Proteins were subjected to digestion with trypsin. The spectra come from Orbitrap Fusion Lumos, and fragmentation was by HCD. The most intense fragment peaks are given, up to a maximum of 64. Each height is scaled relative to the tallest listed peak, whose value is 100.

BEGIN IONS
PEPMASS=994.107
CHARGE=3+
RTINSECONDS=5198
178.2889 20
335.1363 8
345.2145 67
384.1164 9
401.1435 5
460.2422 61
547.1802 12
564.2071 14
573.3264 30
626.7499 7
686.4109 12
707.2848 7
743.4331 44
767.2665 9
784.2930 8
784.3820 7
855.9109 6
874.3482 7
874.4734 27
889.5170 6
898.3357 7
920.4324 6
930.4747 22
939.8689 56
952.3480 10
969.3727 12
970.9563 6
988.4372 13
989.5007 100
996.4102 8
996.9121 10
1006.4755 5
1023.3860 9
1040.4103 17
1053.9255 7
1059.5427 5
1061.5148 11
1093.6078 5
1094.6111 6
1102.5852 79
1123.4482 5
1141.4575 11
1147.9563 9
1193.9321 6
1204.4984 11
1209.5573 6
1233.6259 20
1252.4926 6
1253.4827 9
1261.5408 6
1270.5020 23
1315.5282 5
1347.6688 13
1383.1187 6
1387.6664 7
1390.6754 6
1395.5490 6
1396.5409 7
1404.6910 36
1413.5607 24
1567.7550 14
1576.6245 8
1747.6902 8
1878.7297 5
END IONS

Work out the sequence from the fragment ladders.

Precursor record: m/z 994.107 | charge 3+ | neutral mass 2979.299 Da.

y-ion series, C-terminus onward, starting at 19.018 (water plus a proton):
y(n) 345.2145: +326.1967 = a gap (residues unknown)
y(n) 460.2422: +115.0277 = D
y(n) 573.3264: +113.0842 = L/I
y(n) 686.4109: +113.0845 = L/I
y(n) 743.4331: +57.0222 = G
y(n) 874.4734: +131.0403 = M
y(n) 989.5007: +115.0273 = D
y(n) 1102.5852: +113.0845 = L/I
y(n) 1233.6259: +131.0407 = M
y(n) 1347.6688: +114.0429 = N
y(n) 1404.6910: +57.0222 = G
y(n) 1567.7550: +163.0640 = Y
MH+ exceeds the last y ion by 1412.55, corresponding to a gap (residues unknown)

Reading the b ions from the N-terminus, with a proton (1.007) as the start:
b(n) 401.1435: +400.1362 = a gap (residues unknown)
b(n) 564.2071: +163.0636 = Y
b(n) 784.2930: +220.0859 = maybe G + Y; order not shown
b(n) 898.3357: +114.0427 = N
b(n) 969.3727: +71.0370 = A
b(n) 1040.4103: +71.0376 = A
b(n) 1141.4575: +101.0472 = T
b(n) 1270.5020: +129.0445 = E
b(n) 1413.5607: +143.0587 = E(+14.02)
b(n) 1576.6245: +163.0638 = Y
b(n) 1747.6902: +171.0657 = maybe G + N; order not shown
b(n) 1878.7297: +131.0395 = M

What the steps support is [400.1362 Da]Y[220.0859 Da]NAATEE[Methyl]YGNMLDMGLLD[326.1967 Da]; they leave the rest open. L = Leu or Ile.

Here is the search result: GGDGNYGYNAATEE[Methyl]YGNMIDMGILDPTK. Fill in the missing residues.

- GGDGN: calculated 400.134, observed 400.1362
- GY: calculated 220.085, observed 220.0859
- PTK: calculated 326.195, observed 326.1967
Total: 2979.290 Da calculated, 2979.299 Da from the precursor.

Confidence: 90%
Ion assignments: y3 +PTK at 345.2145; y4 +D at 460.2422; y5 +L at 573.3264; y6 +I at 686.4109; y7 +G at 743.4331; y8 +M at 874.4734; y9 +D at 989.5007; y10 +I at 1102.5852; y11 +M at 1233.6259; y12 +N at 1347.6688; y13 +G at 1404.6910; y14 +Y at 1567.7550; y14++ at 784.3820; y15++ +E[Methyl] at 855.9109; y16++ +E at 920.4324; y17++ +T at 970.9563; y18++ +A at 1006.4755; b5 at 401.1435; b6 +Y at 564.2071; b8 +GY at 784.2930; b9 +N at 898.3357; b10 +A at 969.3727; b11 +A at 1040.4103; b12 +T at 1141.4575; b13 +E at 1270.5020; b14 +E[Methyl] at 1413.5607; b15 +Y at 1576.6245; b17 +GN at 1747.6902; b18 +M at 1878.7297; y13-NH3 at 1387.6664; b5-NH3 at 384.1164; b6-NH3 at 547.1802; b8-NH3 at 767.2665; b10-NH3 at 952.3480; b11-NH3 at 1023.3860; b12-H2O at 1123.4482; b13-H2O at 1252.4926; b13-NH3 at 1253.4827; b14-H2O at 1395.5490; b14-NH3 at 1396.5409; p-NH3+++ at 988.4372; int. GNY at 335.1363